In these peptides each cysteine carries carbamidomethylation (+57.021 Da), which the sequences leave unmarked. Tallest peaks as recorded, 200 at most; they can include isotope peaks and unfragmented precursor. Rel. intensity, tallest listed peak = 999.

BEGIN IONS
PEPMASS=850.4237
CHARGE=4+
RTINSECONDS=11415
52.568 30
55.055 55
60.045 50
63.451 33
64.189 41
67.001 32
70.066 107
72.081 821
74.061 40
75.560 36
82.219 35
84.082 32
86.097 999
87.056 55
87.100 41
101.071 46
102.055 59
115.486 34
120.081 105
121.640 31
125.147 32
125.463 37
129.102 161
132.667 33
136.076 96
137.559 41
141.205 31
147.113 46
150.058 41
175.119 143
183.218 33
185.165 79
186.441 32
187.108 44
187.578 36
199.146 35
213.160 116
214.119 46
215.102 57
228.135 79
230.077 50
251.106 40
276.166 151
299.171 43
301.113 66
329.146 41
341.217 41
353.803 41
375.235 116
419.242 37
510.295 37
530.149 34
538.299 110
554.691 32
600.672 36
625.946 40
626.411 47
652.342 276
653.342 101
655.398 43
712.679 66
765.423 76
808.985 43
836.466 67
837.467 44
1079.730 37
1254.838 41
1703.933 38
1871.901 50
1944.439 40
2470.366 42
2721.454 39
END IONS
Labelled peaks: y1 +R = 175.119 | y2 +T = 276.166 | y3 +V = 375.235 | y4 +Y = 538.299 | y5 +N = 652.342 | y6 +I = 765.423 | y7 +A = 836.466 | internal LV-28 = 185.165 | internal DV-28 = 187.108 | internal VV = 199.146 | internal LV = 213.160 | internal VN = 214.119 | internal DV = 215.102 | internal IN = 228.135 | internal DN = 230.077 | internal AIN = 299.171 | internal NDA = 301.113 | internal VND = 329.146 | immonium S = 60.045 | immonium P = 70.066 | immonium V = 72.081 | immonium T = 74.061 | immonium K-17 = 84.082 | immonium L/I = 86.097 | immonium N = 87.056 | immonium E = 102.055 | immonium F = 120.081 | immonium Y = 136.076 | immonium L/I isotope = 87.100 | y5 isotope = 653.342 | y7 isotope = 837.467
Candidate: LKEDNPYGFDVVAEATGVESLVNDAINYVTR (possible)
Observed mass: 3397.666 Da

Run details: The sample was obtained from Cryptococcus neoformans VNI. Conditions of this sample: strain: clinical isolate 2807 (VNI); material: cytoplasmic protein extract of yeast cells; medium: minimal medium. Digestion was done with trypsin. Acquired on Q Exactive HF.